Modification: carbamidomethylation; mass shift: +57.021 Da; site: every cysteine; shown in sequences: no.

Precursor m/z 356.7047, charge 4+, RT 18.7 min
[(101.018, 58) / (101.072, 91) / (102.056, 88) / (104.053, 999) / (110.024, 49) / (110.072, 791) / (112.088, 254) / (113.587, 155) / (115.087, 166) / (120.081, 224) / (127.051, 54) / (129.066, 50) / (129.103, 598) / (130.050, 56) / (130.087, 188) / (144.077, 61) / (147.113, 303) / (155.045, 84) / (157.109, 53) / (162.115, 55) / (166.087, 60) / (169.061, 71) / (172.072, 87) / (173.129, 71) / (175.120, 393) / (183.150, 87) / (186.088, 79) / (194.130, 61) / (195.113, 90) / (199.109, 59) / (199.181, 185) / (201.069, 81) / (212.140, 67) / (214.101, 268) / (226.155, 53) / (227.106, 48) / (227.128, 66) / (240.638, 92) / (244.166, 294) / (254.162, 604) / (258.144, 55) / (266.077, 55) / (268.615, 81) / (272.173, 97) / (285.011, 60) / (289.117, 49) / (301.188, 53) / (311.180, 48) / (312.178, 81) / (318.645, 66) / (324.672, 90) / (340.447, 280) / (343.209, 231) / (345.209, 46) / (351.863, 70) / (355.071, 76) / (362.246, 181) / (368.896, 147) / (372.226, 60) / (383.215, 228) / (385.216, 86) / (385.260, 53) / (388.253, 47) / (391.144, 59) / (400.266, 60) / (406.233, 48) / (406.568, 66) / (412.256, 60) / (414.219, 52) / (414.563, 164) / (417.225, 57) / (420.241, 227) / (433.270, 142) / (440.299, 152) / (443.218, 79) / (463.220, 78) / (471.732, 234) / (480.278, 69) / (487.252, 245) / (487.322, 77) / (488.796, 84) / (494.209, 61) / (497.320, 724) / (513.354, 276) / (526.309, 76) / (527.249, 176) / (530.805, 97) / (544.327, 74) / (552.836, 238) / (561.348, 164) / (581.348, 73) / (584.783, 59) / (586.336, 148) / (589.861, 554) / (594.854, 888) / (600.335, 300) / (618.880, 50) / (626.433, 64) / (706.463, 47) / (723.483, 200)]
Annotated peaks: 101.072 is imm. Q; 104.053 is imm. M; 112.088 is imm. R-NH3; 129.103 is y1-H2O; 130.087 is y1-NH3; 147.113 is y1; 226.155 is y2-H2O; 244.166 is y2; 362.246 is y6++; 400.266 is y3; 440.299 is y7++; 497.320 is y8++; 513.354 is y4; 552.836 is y9-NH3++; 561.348 is y9++; 581.348 is y10-NH3++; 589.861 is y10++; 626.433 is y5; 706.463 is y6-NH3; 723.483 is y6
Potential peptides:
1) MNGQNRPLIRPK (0.99)
Modified residues: none; Formula: C60H106N22O16S; Theoretical neutral mass: 1422.7878 Da; Precursor mass error: +1.3 ppm; Intensity explained: 35%; Organism: Homo sapiens; Measured neutral mass: 1422.790 Da; Stretches of unproven order: M1-N2

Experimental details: Organism of origin: Homo sapiens. The sample: treatment: SP1 motif DNA; method: label-free; digestion: trypsin and LysC. The protein sample was treated with trypsin for digestion. Dissociation method: HCD.